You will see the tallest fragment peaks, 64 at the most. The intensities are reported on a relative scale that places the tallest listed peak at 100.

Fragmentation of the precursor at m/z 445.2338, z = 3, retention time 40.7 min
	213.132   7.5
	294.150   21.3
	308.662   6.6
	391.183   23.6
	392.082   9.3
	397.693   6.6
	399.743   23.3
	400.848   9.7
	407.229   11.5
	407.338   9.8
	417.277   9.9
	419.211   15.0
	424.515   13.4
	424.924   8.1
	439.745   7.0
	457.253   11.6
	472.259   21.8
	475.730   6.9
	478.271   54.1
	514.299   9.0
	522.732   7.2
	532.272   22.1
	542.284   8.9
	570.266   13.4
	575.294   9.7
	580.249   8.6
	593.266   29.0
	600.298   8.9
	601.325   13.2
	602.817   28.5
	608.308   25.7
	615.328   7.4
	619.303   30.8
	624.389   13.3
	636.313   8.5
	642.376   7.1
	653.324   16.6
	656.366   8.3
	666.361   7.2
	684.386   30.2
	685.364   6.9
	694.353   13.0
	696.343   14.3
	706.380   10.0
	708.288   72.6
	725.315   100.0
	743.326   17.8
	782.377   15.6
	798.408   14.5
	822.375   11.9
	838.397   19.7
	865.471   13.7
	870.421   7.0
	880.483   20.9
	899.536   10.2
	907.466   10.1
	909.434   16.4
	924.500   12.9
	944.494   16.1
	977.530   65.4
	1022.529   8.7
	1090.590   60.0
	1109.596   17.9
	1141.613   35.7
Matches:
- ENLDRDIALM[Oxidation]K | high
Modified residues: oxidation on M10 | Explained intensity: 30% | Bond coverage: 7 of 10 | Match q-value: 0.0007 | Protein match: Prothrombin (F2, P00734) | Residues: 457-467 | Species: Homo sapiens | Residues whose order the peaks leave open: L3-R5, M10-K11
Ion assignments:
- 294.150: y2
- 407.229: y3
- 478.271: y4
- 602.817: y10++
- 642.376: y6-CH4SO
- 706.380: y6
- 725.315: b6-H2O
- 743.326: b6
- 838.397: b7-H2O
- 909.434: b8-H2O
- 1022.529: b9-H2O
- 1090.590: y9

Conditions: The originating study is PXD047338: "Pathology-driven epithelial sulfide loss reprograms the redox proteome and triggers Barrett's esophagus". Species: Homo sapiens. Conditions of this sample: material: esophageal biopsy. Digestion protease: trypsin. Analysis was carried out on timsTOF Pro 2.